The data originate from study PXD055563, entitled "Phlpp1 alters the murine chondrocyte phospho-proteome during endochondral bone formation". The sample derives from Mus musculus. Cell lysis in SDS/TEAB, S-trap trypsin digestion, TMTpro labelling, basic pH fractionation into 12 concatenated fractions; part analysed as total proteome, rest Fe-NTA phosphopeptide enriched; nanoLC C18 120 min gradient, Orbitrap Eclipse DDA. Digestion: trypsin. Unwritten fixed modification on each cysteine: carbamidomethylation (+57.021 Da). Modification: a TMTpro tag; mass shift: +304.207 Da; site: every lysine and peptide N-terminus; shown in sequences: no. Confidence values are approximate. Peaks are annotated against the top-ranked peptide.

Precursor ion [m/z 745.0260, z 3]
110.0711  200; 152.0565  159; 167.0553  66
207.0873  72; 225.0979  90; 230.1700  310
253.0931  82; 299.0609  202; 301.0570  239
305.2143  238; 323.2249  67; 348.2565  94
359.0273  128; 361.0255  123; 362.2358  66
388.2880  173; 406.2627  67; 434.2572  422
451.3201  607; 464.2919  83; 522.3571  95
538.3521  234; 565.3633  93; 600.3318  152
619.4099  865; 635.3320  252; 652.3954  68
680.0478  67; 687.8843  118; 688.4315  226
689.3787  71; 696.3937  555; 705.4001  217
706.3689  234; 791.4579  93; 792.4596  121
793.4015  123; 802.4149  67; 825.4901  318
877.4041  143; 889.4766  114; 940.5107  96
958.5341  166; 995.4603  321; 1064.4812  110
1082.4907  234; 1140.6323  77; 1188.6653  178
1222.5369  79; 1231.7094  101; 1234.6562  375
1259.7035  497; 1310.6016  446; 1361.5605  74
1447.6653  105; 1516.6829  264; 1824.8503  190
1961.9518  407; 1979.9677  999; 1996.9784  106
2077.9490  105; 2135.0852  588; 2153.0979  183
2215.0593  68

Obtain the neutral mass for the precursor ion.
The expression (m/z − 1.00728) × 3 evaluates to 2232.056 Da.

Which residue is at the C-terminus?
It is lysine (K).

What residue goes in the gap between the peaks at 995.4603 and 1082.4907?
Peak-to-peak difference 87.0304; matches serine (S), residue mass 87.0320.

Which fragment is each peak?
y1+ +K = 451.3201, y2+ +A = 522.3571, y3+ +P = 619.4099, b1+ +G = 362.2358, b4+ +SGE = 635.3320, b5+ +A = 706.3689, b6+ +S = 793.4015, b8+ +SD = 995.4603, b9+ +S = 1082.4907, b11+ +ID = 1310.6016, b12+ +H = 1447.6653, y4-H3PO4+ = 688.4315, y5-H3PO4+ = 825.4901, y6-H3PO4+ = 940.5107, y8-H3PO4+ = 1140.6323, b9-H2O+ = 1064.4812, b13-H3PO4+ = 1516.6829, Imm-H = 110.0711, intact tag = 305.2143

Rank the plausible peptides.
GSGEASSDSIDHS[+79.9663]PAK (confident, 99%)

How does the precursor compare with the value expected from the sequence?
Error +0.2 ppm vs. calculated m/z 745.0258.

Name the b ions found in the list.
b1, b4, b5, b6, b8, b9, b11 and b12.

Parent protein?
Histone-lysine N-methyltransferase SUV39H2 (Suv39h2, Q9EQQ0), residues 443 to 458.

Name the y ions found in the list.
y1, y2 and y3.